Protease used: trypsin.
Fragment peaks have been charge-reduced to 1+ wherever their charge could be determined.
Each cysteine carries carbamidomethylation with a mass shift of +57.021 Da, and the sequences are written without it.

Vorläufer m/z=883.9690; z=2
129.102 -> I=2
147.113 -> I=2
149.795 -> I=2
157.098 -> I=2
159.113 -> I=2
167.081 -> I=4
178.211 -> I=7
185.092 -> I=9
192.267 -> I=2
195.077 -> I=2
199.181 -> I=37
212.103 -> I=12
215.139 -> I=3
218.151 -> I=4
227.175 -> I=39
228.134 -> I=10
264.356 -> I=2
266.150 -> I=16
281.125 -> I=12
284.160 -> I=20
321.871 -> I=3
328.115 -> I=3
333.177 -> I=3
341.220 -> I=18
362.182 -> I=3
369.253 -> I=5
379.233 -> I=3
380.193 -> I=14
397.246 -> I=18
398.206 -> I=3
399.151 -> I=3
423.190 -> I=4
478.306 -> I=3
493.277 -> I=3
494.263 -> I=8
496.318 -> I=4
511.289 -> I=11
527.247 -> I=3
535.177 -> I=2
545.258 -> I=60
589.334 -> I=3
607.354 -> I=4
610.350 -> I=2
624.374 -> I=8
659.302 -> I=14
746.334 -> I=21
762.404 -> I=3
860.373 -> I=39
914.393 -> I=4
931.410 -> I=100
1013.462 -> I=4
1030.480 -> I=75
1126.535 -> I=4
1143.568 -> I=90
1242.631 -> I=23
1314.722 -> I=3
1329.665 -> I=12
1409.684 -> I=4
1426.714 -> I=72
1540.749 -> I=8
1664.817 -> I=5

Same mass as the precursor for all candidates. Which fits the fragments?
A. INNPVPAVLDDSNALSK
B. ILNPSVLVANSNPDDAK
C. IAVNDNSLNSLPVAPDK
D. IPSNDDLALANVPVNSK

B.

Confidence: 99%
Peak identities:
ion	m/z
y1-H2O	129.102
y1	147.113
internal PS-CO	157.098
internal PS-H2O	167.081
internal PS	185.092
a2	199.181
internal NP	212.103
y2	218.151
b2	227.175
internal LN	228.134
internal PSV-H2O	266.150
internal PSV	284.160
internal PDD	328.115
y3	333.177
b3	341.220
internal PSVL	397.246
internal NPSV	398.206
internal PDDA	399.151
y5-H2O	527.247
y5	545.258
b6-NH3	607.354
b6	624.374
y6	659.302
y7	746.334
y8	860.373
y9-NH3	914.393
y9	931.410
y10-NH3	1013.462
y10	1030.480
y11-NH3	1126.535
y11	1143.568
y12	1242.631
y13	1329.665
y14-NH3	1409.684
y14	1426.714
y15	1540.749